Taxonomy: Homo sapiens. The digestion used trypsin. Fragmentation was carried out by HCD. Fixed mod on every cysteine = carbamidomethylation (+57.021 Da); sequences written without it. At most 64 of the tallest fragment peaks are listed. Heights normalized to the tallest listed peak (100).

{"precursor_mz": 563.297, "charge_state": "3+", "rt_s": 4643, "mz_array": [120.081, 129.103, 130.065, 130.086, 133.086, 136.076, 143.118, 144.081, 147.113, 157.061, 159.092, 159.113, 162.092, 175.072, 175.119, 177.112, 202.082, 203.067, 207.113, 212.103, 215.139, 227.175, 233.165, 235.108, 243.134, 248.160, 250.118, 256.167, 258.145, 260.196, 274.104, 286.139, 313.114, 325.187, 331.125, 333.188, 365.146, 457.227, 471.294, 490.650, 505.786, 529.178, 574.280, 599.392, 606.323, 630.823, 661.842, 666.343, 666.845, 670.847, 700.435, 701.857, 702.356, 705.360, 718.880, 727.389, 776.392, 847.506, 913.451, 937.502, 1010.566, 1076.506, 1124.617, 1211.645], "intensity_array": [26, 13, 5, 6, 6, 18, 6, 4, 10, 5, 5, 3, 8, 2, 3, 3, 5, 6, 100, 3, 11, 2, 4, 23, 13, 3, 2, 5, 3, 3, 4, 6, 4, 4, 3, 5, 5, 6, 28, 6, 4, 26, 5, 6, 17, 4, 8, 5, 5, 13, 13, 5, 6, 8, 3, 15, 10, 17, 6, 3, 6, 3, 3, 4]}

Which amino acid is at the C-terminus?
Residue: lysine (K).

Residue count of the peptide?
The peptide has 14 residues.

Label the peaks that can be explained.
y1+ = 147.113; y2+ = 260.196; y4+ = 471.294; y5+ = 599.392; y6+ = 700.435; y7+ = 847.506; y8+ = 1010.566; y8++ = 505.786; y9+ = 1124.617; y10+ = 1211.645; y10++ = 606.323; y11++ = 670.847; y12++ = 727.389; b2+ = 235.108; y1-H2O+ = 129.103; y1-NH3+ = 130.086; y11-H2O++ = 661.842; y12-NH3++ = 718.880; a2+ = 207.113; int. SN = 202.082; int. PN = 212.103; int. LE-CO = 215.139; int. LE = 243.134; int. ESN-H2O = 313.114; int. PNL = 325.187; int. ESN = 331.125; int. SNY = 365.146; F immonium = 120.081; Y immonium = 136.076

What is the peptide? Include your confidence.
#1 SFLESNYFTKPNLK, 0.99